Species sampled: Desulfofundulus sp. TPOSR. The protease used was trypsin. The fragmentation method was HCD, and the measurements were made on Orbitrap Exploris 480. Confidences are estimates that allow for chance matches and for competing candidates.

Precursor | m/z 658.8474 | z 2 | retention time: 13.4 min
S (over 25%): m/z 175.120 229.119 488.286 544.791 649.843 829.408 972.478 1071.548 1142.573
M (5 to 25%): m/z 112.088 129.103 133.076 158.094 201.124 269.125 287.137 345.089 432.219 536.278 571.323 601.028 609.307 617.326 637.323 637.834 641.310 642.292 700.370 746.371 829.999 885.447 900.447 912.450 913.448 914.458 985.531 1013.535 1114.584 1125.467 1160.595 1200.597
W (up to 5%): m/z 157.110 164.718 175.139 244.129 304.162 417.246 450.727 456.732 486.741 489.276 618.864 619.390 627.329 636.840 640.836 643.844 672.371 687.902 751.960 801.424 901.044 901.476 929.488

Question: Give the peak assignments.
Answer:
| m/z | ion |
|---|---|
| 175.120 | y1 |
| 544.791 | y9(2+) |
| 1142.573 | b10 |
| 649.843 | parent-18(2+) |
| 229.119 | b2 |
| 1071.548 | y9-17 |
| 488.286 | y4 |
| 972.478 | y8-17 |
| 829.408 | b7 |
| 1013.535 | b9 |
| 201.124 | a2 |
| 746.371 | y6 |
| 617.326 | y5 |
| 900.447 | b8 |
| 1114.584 | a10 |
| 536.278 | y9-17(2+) |
| 885.447 | y7-17 |
| 571.323 | b5 |
| 287.137 | y2-17 |
| 985.531 | a9 |
| 158.094 | y1-17 |
| 112.088 | R-17 immonium |
| 609.307 | y10(2+) |
| 1200.597 | y10-17 |
| 700.370 | b6 |
| 672.371 | a6 |
| 450.727 | b8(2+) |
| 304.162 | y2 |
| 157.110 | y1-18 |
| 486.741 | y8-17(2+) |
| 417.246 | y3 |

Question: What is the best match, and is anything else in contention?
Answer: VEVSREEALER
ID confidence: 0.99
Alternatives: none

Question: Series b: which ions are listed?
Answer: b2, b5, b6, b7, b8, b9 and b10.

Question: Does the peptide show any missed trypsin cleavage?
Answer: The count is 1, after R5.

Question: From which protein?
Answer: Threonine--tRNA ligase (thrS, A0A1M6F7E6, Desulfofundulus thermosubterraneus), residues 137 to 147.